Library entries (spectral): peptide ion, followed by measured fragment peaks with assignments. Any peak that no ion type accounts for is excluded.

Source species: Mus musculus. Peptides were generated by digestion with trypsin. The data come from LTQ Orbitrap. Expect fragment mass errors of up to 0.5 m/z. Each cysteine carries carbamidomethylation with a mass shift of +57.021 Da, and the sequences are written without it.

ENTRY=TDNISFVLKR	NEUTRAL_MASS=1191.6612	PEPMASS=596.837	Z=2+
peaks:
  189.12/17 a2
  216.95/74 b2
  303.12/90 a3 or y2
  313.07/17 b3-H2O
  331.10/208 b3
  398.24/22 y3-H2O
  399.18/50 y3-NH3
  416.26/290 y3
  417.19/55 y3 iso1
  427.14/24 b4-NH3
  444.14/93 b4
  445.28/24 b4 iso1
  488.81/249 y8++
  513.19/21 b5-H2O
  514.25/38 b5-NH3
  515.41/146 y4
  516.33/53 y4 iso1
  531.23/58 b5
  532.29/18 b5 iso1
  587.59/104 precursor-H2O++
  660.36/24 b6-H2O
  662.47/214 y5
  663.46/86 y5 iso1
  731.45/23 y6-H2O
  749.49/1000 y6
  750.52/424 y6 iso1
  777.38/17 b7
  862.57/131 y7
  863.76/51 y7 iso1
  976.65/62 y8
  977.78/27 y8 iso1
Reliability: firm